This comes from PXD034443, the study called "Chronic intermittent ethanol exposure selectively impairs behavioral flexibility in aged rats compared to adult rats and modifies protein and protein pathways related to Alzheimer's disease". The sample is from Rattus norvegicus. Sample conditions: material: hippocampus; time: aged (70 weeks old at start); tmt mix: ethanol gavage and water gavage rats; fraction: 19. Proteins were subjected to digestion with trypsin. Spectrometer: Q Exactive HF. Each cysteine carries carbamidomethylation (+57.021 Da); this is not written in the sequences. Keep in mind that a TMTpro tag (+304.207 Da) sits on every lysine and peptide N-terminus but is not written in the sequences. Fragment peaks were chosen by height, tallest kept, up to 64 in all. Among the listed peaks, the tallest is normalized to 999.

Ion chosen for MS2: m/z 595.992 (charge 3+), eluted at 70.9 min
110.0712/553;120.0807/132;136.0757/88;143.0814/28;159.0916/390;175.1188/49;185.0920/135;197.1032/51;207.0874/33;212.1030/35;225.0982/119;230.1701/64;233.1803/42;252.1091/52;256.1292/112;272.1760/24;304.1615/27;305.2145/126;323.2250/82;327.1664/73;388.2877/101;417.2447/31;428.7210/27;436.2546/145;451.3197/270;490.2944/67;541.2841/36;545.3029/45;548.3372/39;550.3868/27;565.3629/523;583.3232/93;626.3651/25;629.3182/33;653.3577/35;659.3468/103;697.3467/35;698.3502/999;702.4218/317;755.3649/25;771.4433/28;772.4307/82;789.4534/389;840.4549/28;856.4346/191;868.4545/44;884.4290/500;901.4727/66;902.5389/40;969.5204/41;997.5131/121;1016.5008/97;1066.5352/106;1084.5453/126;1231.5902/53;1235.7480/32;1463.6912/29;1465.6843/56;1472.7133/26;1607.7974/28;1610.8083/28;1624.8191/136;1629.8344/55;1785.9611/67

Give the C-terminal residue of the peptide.
That is lysine (K).

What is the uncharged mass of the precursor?
From (m/z − 1.00728) × 3 we get 1784.954 Da.

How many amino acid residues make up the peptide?
The peptide is 9 residues long.

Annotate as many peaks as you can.
* 110.0712 = Imm-H
* 120.0807 = Imm-F
* 159.0916 = Imm-W
* 197.1032 = int. SH-CO
* 207.0874 = int. SH-H2O
* 225.0982 = int. SH
* 252.1091 = int. HN
* 305.2145 = whole tag
* 436.2546 = b1
* 451.3197 = y1
* 548.3372 = y2-NH3
* 565.3629 = y2
* 583.3232 = b2
* 698.3502 = b3
* 702.4218 = y3
* 771.4433 = y4-H2O
* 772.4307 = y4-NH3
* 789.4534 = y4
* 856.4346 = a4
* 884.4290 = b4
* 902.5389 = y5
* 969.5204 = a5
* 997.5131 = b5
* 1066.5352 = b6-H2O
* 1084.5453 = b6
* 1785.9611 = precursor

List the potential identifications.
MFDWISHNK
Match probability: 0.99

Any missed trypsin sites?
No missed sites.

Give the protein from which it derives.
Kalirin (Kalrn, P97924), residues 304 to 312.